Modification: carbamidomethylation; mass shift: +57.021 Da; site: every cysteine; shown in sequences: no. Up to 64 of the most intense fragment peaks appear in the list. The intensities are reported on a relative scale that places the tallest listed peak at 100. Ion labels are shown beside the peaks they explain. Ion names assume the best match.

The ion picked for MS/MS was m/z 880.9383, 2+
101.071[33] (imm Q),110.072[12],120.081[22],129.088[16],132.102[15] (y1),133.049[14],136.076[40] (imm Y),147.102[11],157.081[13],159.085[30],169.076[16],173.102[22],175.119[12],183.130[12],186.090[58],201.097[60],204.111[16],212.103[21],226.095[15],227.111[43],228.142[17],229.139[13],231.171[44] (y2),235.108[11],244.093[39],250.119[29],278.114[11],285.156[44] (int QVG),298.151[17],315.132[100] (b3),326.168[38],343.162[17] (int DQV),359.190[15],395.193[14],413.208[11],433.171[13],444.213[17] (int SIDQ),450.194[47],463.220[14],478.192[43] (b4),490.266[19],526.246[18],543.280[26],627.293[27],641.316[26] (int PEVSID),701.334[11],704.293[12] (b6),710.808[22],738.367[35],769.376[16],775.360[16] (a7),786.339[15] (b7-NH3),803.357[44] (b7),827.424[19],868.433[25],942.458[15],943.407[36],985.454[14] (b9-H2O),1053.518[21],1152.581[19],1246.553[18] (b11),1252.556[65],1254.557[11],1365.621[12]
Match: AENYPEVSIDQVGQVL
Conf.: fairly confident
Also possible: -
Mods: none; Chemical formula: C77H121N19O28; Calculated monoisotopic mass: 1759.8628 Da; Backbone bonds with an ion: 7 of 15; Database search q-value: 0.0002; Protein match: Mucin-5B (MUC5B, Q9HC84); Residues: 1832-1847; Cleavage: one end was not made by the enzyme

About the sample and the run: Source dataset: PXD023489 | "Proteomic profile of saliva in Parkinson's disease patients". Sample origin: Homo sapiens. Digestion: trypsin. The instrument used was Q Exactive.